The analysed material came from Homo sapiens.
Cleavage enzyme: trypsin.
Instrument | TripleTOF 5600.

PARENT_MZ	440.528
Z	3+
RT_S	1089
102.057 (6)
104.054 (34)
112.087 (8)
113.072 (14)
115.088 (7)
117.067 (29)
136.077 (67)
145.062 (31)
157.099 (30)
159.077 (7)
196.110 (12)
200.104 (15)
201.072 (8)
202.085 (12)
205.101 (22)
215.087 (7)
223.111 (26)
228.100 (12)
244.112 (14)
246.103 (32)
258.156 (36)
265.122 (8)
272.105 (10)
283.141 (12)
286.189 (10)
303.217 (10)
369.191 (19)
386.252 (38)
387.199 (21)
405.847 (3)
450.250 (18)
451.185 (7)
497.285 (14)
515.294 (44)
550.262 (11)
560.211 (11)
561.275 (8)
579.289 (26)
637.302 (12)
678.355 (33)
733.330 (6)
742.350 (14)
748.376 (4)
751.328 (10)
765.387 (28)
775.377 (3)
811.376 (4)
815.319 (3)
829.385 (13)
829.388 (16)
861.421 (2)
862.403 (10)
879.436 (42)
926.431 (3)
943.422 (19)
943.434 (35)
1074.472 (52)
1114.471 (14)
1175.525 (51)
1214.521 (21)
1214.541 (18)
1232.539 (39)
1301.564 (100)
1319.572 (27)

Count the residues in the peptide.
It contains 11 residues.

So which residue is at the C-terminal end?
Lysine (K).

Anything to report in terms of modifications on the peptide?
Modified: yes (oxidation on M9).

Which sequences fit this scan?
SGTMNSYEM(+15.99)RK
Posterior probability: 0.99

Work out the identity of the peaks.
104.054: imm(M), 112.087: imm(R-17), 117.067: a2, 136.077: imm(Y), 145.062: b2, 228.100: b3-18, 286.189: y2-17, 303.217: y2, 386.252: y3-64, 450.250: y3, 515.294: y4-64, 560.211: b6-18, 561.275: y4-18, 579.289: y4, 678.355: y5-64, 742.350: y5, 765.387: y6-64, 811.376: y6-18, 829.388: y6, 879.436: y7-64, 943.434: y7, 1074.472: y8, 1175.525: y9, 1214.521: y10-18, 1232.539: y10, 1319.572: p

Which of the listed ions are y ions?
y2, y3, y4, y5, y6, y7, y8, y9 and y10.